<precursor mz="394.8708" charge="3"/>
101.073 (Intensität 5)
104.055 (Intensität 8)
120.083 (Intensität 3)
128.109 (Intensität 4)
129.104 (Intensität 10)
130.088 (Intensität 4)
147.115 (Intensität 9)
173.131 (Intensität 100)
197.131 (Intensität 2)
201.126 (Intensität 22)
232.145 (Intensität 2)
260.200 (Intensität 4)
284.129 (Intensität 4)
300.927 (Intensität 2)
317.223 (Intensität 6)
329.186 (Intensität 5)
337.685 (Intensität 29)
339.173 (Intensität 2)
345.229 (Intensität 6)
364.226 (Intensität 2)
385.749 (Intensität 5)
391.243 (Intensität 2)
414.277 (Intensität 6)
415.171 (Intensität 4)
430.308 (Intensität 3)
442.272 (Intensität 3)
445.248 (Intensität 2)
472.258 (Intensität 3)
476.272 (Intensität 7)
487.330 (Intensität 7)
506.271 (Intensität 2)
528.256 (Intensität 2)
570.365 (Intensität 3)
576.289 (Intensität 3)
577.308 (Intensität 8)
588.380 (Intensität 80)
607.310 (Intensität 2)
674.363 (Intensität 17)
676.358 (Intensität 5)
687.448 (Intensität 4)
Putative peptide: KTSGAMMMLGR
How sure: fairly high
Calculated monoisotopic mass: 1181.5719 Da | Mass error: +15.8 ppm | Matched intensity: 8% | Bond coverage: 5 of 10 | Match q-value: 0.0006 | Source protein: Phosphate acetyltransferase (pta, A0A1D2L2U4) | Taxon: Brochothrix thermosphacta | Order not shown by the fragments: K1-A5, G10-R11
Explained peaks:
232.145,y2
345.229,y3
476.272,y4
607.310,y5
445.248,b5
576.289,b6
104.055,imm(M)
Probable second peptide in the scan: TVTGLGLK, 2+, precursor 394.75. Ions: y1 147.115, b2 201.126, y2 260.200, y3 317.223, y4 430.308, y5 487.330, y6 588.380, y7 687.448

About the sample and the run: The sample was digested using trypsin. Note that the data were acquired on Q Exactive HF-X with HCD fragmentation.